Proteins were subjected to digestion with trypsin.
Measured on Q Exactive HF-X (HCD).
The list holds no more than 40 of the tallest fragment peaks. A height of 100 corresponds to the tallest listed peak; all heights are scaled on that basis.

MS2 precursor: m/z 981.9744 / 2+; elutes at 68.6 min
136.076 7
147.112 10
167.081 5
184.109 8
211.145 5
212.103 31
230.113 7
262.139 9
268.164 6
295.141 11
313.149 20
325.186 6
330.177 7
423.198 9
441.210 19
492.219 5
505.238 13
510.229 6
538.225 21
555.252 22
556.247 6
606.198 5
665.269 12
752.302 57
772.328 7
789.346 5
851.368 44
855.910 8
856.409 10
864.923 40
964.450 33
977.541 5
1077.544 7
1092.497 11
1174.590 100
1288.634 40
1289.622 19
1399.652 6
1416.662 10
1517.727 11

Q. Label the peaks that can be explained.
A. 147.112 -> y1 +K | 262.139 -> y2 +D | 505.238 -> y4 +GW | 665.269 -> y5 +C(+57.02) | 752.302 -> y6 +S | 851.368 -> y7 +V | 964.450 -> y8 +I | 1077.544 -> y9 +I | 1174.590 -> y10 +P | 1288.634 -> y11 +N | 1517.727 -> y13 +TQ | 864.923 -> y15++ +PN | 789.346 -> b7 | 1399.652 -> y12-NH3 | 855.910 -> y15-H2O++ | 856.409 -> y15-NH3++ | 772.328 -> b7-NH3 | 184.109 -> internal PN-CO | 211.145 -> internal PI | 212.103 -> internal PN | 230.113 -> internal TQ | 295.141 -> internal PNT-H2O | 313.149 -> internal PNT | 325.186 -> internal NPI | 441.210 -> internal PNTQ | 555.252 -> internal PNTQN

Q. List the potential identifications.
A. FSPNTQNPIIVSC(+57.02)GWDK, probability 0.99